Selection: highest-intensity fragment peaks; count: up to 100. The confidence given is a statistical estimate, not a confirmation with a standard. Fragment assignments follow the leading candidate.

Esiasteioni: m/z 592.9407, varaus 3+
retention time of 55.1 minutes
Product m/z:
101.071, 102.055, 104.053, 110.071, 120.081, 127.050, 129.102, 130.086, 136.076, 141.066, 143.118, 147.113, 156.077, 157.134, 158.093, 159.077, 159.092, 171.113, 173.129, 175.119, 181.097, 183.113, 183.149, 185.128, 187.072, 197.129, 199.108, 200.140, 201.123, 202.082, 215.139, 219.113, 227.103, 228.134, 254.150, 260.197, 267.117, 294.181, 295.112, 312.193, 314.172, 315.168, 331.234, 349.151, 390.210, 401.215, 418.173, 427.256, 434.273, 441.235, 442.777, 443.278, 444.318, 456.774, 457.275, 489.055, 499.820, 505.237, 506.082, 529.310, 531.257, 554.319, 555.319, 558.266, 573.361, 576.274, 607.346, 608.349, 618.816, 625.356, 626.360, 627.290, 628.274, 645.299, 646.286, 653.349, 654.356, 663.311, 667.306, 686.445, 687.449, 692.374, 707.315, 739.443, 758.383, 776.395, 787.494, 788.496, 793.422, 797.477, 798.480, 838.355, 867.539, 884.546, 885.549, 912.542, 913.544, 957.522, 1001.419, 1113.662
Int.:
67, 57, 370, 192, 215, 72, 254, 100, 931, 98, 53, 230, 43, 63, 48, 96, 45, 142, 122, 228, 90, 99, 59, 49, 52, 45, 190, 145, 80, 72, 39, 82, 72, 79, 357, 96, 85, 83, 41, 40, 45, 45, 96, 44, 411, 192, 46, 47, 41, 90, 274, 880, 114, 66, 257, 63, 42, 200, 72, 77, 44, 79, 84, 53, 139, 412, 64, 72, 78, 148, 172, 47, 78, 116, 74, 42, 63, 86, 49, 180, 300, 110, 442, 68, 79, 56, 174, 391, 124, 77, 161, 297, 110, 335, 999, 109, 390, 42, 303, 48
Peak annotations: 175.119 y1 +R; 390.210 y4 +SGA; 505.237 y5 +D; 707.315 y7 +MA; 838.355 y8 +M; 1001.419 y9 +Y; 228.134 b2 +QV; 315.168 b3 +S; 576.274 b5 +FN; 663.311 b6 +S; 776.395 b7 +I; 158.093 y1-17; 558.266 b5-18; 645.299 b6-18; 646.286 b6-17; 758.383 b7-18; 101.071 a1; 200.140 a2; 349.151 internal SFN; 104.053 imm(M); 120.081 imm(F); 136.076 imm(Y)
Top candidate: QVSFNSIYMMADSGAR, probability 99%
Mods: none
Molecular formula: C75H117N21O25S2
Error: +1.8 ppm
Share of listed intensity explained: 31%
Backbone bonds with an ion: 10 of 15
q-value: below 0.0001
Residues the ladder does not order: Q1-V2, F4-N5, M10-A11, S13-A15

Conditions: The proteins had been digested by trypsin. The technique used to fragment the peptides was HCD.